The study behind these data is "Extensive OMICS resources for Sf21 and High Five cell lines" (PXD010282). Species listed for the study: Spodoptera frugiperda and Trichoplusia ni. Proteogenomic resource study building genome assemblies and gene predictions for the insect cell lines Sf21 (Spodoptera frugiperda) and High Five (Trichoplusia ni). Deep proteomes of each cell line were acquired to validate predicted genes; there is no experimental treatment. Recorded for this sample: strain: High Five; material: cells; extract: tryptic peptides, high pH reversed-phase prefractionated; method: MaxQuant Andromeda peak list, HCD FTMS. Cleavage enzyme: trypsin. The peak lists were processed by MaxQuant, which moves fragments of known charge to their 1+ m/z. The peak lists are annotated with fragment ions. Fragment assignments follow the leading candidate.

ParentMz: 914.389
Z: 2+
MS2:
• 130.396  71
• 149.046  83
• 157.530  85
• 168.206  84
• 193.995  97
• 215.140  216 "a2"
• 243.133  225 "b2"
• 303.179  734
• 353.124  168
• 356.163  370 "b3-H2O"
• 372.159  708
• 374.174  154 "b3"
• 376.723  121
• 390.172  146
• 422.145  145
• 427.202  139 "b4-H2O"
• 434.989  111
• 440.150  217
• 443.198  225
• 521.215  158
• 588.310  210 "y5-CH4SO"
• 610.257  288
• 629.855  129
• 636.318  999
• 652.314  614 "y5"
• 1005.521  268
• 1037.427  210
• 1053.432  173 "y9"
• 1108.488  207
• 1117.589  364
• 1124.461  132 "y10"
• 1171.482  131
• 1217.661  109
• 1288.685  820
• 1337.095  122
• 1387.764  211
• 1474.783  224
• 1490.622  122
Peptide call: ELMAMQAGNDDPFNM[Oxidation]K
Estimated confidence: likely
Other candidates: ELMAM[Oxidation]QAGNDDPFNMK - long shot
Too few site-determining ions to place the modification firmly.
Precursor neutral mass: 1826.763 Da